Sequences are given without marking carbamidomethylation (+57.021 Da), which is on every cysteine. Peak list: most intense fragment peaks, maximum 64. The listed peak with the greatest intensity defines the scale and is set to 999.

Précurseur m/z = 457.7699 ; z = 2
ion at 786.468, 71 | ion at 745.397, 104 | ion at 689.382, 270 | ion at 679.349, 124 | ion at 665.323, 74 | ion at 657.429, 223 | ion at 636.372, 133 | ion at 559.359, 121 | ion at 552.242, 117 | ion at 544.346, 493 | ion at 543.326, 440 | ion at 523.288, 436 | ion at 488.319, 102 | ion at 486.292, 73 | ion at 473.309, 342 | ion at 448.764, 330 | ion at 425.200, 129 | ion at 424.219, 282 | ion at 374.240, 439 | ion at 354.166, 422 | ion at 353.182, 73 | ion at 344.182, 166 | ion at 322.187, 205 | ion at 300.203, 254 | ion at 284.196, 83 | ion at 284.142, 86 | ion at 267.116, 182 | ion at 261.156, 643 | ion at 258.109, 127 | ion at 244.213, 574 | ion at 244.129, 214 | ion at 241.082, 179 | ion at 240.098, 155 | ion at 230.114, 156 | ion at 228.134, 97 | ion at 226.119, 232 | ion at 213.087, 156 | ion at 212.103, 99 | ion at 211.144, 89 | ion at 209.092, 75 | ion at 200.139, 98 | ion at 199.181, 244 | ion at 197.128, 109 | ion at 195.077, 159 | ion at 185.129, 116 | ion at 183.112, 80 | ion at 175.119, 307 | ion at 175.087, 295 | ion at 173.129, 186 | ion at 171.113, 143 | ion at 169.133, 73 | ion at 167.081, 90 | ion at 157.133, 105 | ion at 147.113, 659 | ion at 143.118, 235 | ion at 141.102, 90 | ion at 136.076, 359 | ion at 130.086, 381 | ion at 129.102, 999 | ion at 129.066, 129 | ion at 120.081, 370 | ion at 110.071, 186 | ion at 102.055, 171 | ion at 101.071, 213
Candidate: QELAVINK
Certainty: 99%
Next best: n/a
PTMs: none
Elemental formula: C40H71N11O13
Calculated monoisotopic mass: 913.5233 Da
Precursor error: +2.1 ppm
Matched intensity: 57%
Bonds covered: 7 of 7
Protein match: 26S protease regulatory subunit, putative (EHI_053020, C4M3C0)
Organism: Entamoeba histolytica
Measured neutral mass: 913.525 Da
Matched peaks: 101.071: a1, 102.055: imm E, 129.102: y1-H2O, 130.086: y1-NH3, 143.118: int. AV-CO, 147.113: y1, 157.133: int. LA-CO, 171.113: int. AV, 185.129: int. LA, 200.139: int. IN-CO, 228.134: int. IN, 230.114: a2, 240.098: b2-H2O, 241.082: b2-NH3, 244.129: y2-NH3, 258.109: b2, 261.156: y2, 284.196: int. LAV, 353.182: b3-H2O, 354.166: b3-NH3, 374.240: y3, 424.219: b4-H2O, 425.200: b4-NH3, 448.764: precursor-H2O^2+, 473.309: y4, 523.288: b5-H2O, 544.346: y5, 636.372: b6-H2O, 657.429: y6, 786.468: y7

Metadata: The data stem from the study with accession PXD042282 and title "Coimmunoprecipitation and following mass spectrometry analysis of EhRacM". The origin of the sample is Entamoeba histolytica HM-1:IMSS. Sample conditions: strain: HM-1:IMSS; material: trophozoites; genotype: HA-EhRacM overexpression; treatment: DSP crosslinking; medium: BIS medium; extract: anti-HA co-immunoprecipitation eluate. Digestion: trypsin. Measured on Orbitrap Fusion Lumos.